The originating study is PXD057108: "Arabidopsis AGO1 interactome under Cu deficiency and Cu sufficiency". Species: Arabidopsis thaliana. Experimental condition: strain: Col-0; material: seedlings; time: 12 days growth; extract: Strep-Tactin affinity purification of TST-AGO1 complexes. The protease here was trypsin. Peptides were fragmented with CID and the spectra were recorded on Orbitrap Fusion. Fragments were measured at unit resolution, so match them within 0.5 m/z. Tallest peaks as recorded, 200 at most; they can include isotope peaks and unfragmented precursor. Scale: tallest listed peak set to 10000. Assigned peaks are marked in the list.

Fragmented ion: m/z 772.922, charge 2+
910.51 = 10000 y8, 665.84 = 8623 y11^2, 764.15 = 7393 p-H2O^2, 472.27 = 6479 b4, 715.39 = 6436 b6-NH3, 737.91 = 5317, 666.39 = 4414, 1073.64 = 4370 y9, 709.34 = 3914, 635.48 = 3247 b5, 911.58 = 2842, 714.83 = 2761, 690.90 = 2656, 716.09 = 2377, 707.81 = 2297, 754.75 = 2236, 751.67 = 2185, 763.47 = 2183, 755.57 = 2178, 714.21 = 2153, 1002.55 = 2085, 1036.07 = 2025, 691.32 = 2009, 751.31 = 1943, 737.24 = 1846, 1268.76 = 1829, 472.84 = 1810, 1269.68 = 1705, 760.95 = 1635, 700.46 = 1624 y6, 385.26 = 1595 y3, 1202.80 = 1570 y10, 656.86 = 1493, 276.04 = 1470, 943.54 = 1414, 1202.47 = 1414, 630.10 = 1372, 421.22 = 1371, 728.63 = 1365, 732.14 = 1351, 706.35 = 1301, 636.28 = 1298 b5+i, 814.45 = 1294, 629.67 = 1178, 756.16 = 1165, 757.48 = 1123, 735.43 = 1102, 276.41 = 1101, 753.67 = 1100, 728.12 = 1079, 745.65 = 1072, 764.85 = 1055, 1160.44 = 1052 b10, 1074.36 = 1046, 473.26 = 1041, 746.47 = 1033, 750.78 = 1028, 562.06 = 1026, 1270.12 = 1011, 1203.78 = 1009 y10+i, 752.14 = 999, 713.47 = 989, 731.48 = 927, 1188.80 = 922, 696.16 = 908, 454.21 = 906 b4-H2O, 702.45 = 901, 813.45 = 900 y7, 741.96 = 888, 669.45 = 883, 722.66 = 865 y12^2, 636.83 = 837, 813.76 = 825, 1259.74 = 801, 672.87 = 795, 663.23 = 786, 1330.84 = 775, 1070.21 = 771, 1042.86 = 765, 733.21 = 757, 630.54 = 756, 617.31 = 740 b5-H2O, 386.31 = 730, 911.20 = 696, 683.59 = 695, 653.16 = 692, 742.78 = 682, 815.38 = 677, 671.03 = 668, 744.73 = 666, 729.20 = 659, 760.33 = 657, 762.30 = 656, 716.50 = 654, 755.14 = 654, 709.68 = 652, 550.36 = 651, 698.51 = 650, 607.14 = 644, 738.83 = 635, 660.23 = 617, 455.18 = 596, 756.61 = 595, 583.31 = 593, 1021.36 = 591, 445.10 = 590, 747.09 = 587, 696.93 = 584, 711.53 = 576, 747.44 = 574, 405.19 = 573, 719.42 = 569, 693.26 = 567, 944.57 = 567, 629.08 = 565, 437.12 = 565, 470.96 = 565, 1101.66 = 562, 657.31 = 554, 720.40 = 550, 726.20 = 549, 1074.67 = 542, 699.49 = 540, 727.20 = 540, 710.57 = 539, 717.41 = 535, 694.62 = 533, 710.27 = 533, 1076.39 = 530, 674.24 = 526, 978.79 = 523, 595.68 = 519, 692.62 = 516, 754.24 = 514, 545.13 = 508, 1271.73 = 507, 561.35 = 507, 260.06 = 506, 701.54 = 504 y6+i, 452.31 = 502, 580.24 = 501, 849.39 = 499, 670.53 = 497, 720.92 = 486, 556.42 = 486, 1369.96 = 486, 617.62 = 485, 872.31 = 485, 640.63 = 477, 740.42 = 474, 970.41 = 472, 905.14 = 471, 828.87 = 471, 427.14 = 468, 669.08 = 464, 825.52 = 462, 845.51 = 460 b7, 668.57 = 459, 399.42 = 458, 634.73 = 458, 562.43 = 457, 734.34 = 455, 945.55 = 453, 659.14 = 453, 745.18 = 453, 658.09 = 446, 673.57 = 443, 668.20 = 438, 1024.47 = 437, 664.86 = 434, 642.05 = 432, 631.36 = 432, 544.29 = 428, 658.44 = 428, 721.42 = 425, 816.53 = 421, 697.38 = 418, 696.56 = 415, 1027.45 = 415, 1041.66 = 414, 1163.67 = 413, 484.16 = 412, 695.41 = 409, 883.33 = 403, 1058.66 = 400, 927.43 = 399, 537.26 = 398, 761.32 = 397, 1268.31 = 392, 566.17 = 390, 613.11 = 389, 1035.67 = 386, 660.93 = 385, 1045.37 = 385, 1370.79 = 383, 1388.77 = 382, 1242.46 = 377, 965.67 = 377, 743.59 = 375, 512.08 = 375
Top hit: TIKEYPIAEDLPR 0.99
PTMs: none
Molecular formula: C70H113N17O22
Matched intensity: 27%
Precursor neutral mass: 1543.829 Da